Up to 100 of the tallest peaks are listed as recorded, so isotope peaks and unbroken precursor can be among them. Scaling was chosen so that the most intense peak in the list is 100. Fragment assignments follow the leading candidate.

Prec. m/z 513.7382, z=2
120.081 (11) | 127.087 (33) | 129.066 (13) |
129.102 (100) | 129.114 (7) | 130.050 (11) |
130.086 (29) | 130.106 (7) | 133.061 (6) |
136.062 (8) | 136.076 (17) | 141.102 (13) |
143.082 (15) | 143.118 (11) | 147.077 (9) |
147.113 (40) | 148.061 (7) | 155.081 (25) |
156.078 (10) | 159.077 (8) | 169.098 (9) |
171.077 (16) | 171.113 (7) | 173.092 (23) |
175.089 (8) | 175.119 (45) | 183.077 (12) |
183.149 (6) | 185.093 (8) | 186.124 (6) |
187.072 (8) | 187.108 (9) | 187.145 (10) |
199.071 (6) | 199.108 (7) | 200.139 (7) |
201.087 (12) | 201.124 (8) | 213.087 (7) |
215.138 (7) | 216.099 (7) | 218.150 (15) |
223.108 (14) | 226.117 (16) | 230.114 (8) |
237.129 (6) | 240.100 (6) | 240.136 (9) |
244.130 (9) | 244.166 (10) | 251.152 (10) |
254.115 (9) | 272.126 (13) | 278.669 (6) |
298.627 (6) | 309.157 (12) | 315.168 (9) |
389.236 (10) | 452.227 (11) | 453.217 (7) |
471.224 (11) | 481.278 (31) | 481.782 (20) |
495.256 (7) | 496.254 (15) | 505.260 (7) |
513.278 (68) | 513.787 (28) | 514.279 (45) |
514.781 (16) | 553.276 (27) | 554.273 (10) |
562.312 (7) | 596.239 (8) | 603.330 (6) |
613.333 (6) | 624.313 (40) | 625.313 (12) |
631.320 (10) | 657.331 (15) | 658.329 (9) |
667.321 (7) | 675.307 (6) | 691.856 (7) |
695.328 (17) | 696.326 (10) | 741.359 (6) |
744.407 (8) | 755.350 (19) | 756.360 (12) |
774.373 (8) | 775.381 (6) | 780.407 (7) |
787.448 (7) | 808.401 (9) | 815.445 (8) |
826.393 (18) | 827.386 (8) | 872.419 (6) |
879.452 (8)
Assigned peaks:
  129.114 imm. R
  136.076 imm. Y
  173.092 a2
  175.119 y1
  183.077 b2-18
  201.087 b2
  244.130 a3
  254.115 b3-18
  272.126 b3
  452.227 y3
  553.276 y4
  624.313 y5
  625.313 y5 isotope
  755.350 y6
  756.360 y6 isotope
  826.393 y7
ID: EAAMATYNR
Assignment confidence: 0.99
Elemental formula: C42H67N13O15S
Matched intensity: 21%
Bond coverage: 6 of 8
From protein: Dihydrolipoyl dehydrogenase (LPD1, A0ABP0CV35)
Residues whose order the peaks leave open: E1-A2, Y7-N8

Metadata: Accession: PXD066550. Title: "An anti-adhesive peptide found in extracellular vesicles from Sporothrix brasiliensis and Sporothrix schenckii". Source species: Sporothrix sp. The protease used was trypsin. Mass spectrometer: Orbitrap Exploris 480. Fragmentation method: HCD.